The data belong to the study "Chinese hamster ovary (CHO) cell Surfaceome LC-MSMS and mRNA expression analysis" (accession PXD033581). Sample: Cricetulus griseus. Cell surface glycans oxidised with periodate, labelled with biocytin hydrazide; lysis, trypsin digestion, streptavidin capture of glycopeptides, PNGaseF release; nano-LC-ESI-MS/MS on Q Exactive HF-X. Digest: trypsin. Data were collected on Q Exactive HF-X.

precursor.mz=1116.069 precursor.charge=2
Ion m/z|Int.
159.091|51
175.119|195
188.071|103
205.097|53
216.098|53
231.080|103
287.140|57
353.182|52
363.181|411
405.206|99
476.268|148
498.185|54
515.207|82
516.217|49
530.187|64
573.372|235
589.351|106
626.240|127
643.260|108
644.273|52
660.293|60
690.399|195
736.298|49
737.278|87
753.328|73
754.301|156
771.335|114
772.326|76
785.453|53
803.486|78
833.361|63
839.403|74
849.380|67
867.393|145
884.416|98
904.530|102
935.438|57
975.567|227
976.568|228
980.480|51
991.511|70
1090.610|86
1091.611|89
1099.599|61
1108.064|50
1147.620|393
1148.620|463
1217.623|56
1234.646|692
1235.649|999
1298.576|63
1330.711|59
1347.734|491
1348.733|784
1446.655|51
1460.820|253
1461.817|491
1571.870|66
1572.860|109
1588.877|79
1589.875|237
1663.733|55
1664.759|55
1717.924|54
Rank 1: LDN[Deamidated]GNQQLLSGN[Deamidated]ATLTLIGMR
Posterior probability: 90%
Lower-ranked matches: none in contention
Modifications: deamidation on N3 and deamidation on N12; Formula: C93H159N27O34S; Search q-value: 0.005; Neutral mass: 2230.123 Da; Order not fixed by the main ion series: L1-N5, G19-M20
Annotation:
y1	175.119
y3	363.181
y4	476.268
b5-NH3	498.185
b5	515.207
y5	589.351
b6-NH3	626.240
y6	690.399
b7-H2O	753.328
b7-NH3	754.301
b7	771.335
y7	803.486
b8-NH3	867.393
b8	884.416
y8	904.530
y9	975.567
y9 iso1	976.568
b9-NH3	980.480
y10	1090.610
y10 iso1	1091.611
y11	1147.620
y11 iso1	1148.620
y12-NH3	1217.623
y12	1234.646
y12 iso1	1235.649
y13-NH3	1330.711
y13	1347.734
y13 iso1	1348.733
y14	1460.820
y15-NH3	1571.870
y15-NH3 iso1	1572.860
y15	1588.877